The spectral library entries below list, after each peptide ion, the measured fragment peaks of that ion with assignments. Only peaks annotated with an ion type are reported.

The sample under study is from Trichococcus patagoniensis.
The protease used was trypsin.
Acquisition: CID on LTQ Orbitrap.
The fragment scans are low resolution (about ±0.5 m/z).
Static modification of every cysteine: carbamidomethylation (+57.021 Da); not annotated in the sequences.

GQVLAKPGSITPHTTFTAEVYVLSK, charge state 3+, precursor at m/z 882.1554
452.10 7 b5-NH3+
469.02 17 b5+
643.95 20 b13++
694.49 13 b14++
708.32 10 y6+
797.13 44 y14++
818.48 18 b16++
837.33 9 y7+
847.19 9 y15++
951.44 11 b10+
969.16 20 b19++
1009.41 40 y9+
1010.50 13 y9+ isotope
1018.48 27 b20++
1024.46 100 y19++
1052.43 36 b11+
1053.50 13 b11+ isotope
1079.57 17 y20-H2O++
1088.76 65 y20++
1123.85 38 y21++
1149.34 23 b22++
1156.44 29 y10+
1171.54 8 y22-H2O++
1180.77 50 y22++
1205.98 10 b23++
1230.08 21 y23++
1249.42 13 b24++
1257.46 38 y11+
1258.43 13 y11+ isotope
Reliability: confident

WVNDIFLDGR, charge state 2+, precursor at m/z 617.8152
232.05 6 y2+
285.75 45 b2+
441.99 7 y4-H2O+
460.22 23 y4+
475.31 25 y8++
607.20 100 y5+
608.07 47 y5+ isotope
628.00 34 b5+
720.21 14 y6+
758.42 6 b6-NH3+
949.34 100 y8+
1003.49 12 b8+
Reliability: confident

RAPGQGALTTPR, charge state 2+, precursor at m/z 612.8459
211.08 20 b2-NH3+
228.07 16 b2+
255.13 22 y2-NH3+
272.17 23 y2+
474.18 8 y4+
510.32 23 b5+
567.39 10 b6+
638.14 17 b7+
658.43 11 y6+
751.38 34 b8+
752.49 11 b8+ isotope
852.31 30 b9+
853.32 10 b9+ isotope
953.41 100 b10+
954.44 17 b10+ isotope
980.42 9 y10-NH3+
997.48 99 y10+
998.60 11 y10+ isotope
1068.41 77 y11+
1069.49 21 y11+ isotope
Reliability: confident

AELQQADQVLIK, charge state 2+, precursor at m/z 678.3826
442.04 21 b4+
521.74 19 y9++
569.98 37 b5+
578.31 47 y10++
600.28 11 y5+
715.18 19 y6+
716.33 8 y6+ isotope
756.12 8 b7+
884.31 10 b8+
897.31 7 y8-NH3+
914.35 100 y8+
915.42 47 y8+ isotope
983.19 35 b9+
984.31 17 b9+ isotope
1042.37 12 y9+
1043.51 8 y9+ isotope
1096.31 26 b10+
1097.22 17 b10+ isotope
1209.27 57 b11+
1210.37 32 b11+ isotope
Reliability: confident

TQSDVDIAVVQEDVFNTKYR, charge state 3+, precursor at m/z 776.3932
758.86 6 b7+
784.78 2 y13++
841.55 5 y14++
899.07 11 y15++
948.79 6 y16++
1005.86 6 y17++
1049.66 100 y18++
Reliability: confident